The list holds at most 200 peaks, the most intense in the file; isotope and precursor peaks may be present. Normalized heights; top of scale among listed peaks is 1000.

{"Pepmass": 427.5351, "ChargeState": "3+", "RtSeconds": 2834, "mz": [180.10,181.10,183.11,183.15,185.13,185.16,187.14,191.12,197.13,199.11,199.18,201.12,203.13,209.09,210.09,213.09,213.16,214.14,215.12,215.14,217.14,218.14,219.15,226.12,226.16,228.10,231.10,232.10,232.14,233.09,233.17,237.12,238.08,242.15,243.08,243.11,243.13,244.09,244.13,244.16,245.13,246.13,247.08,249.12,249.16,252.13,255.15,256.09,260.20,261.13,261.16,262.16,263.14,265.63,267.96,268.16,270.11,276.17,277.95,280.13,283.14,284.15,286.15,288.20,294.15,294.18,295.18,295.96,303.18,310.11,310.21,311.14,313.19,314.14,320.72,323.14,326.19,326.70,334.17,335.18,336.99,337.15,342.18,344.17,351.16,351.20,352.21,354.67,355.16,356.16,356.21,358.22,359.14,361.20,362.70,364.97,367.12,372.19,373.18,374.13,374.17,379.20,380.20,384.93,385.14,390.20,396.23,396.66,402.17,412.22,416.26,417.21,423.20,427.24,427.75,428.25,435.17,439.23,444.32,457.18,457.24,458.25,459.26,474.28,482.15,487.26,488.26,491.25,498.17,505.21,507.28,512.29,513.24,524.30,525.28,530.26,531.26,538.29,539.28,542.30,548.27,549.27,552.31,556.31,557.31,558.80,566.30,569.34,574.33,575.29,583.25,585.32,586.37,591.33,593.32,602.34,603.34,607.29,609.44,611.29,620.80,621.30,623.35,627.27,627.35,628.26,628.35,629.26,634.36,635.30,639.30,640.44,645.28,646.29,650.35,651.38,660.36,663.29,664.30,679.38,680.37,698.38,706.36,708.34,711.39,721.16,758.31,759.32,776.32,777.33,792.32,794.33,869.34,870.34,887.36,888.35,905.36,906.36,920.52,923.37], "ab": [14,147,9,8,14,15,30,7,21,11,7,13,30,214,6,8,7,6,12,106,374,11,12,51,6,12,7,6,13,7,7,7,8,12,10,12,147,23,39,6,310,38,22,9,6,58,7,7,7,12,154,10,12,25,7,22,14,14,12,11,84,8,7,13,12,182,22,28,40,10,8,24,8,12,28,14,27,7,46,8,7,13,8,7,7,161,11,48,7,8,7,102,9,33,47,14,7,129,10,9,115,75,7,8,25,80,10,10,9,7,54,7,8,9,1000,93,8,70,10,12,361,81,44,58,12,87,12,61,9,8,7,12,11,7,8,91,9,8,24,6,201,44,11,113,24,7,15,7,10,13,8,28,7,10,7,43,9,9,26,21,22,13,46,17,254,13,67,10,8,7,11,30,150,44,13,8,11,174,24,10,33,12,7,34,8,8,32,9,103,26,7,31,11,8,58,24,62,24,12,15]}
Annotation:
- a2, 217.14
- a2 isotope, 218.14
- y4-H2O^2+, 237.12
- y2-NH3, 244.13
- b2, 245.13
- b2 isotope, 246.13
- y2, 261.16
- y2 isotope, 262.16
- y5-H2O^2+, 265.63
- y6-H2O^2+, 323.14
- int MIE-H2O, 356.16
- b3, 358.22
- y3-H2O, 372.19
- int MIE, 374.17
- y3, 390.20
- a4, 459.26
- b4, 487.26
- b4 isotope, 488.26
- y4, 491.25
- int MIEM, 505.21
- y5-H2O, 530.26
- y5-H2O isotope, 531.26
- y5, 548.27
- y5 isotope, 549.27
- y6-H2O, 645.28
- y6-H2O isotope, 646.29
- y6, 663.29
- y6 isotope, 664.30
- y7-H2O, 776.32
- y7-H2O isotope, 777.33
- y7, 794.33
- y8-H2O, 905.36
- y8-H2O isotope, 906.36
Call: LMIEMDGTENK
Certainty: 99%
Elemental formula: C52H89N13O20S2; Protein: Alpha-enolase (ENO1, P06733); Protein positions: 93-103; Neutral mass: 1279.583 Da; Residues the ladder does not order: L1-M2, N10-K11

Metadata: Sample organism: Homo sapiens. Sample details: material: exosomes (extracellular vesicles) from AML blasts; clinical group: acute myeloid leukemia; method: LC-MS/MS, Q Exactive. enzyme=trypsin. Fragmented by HCD.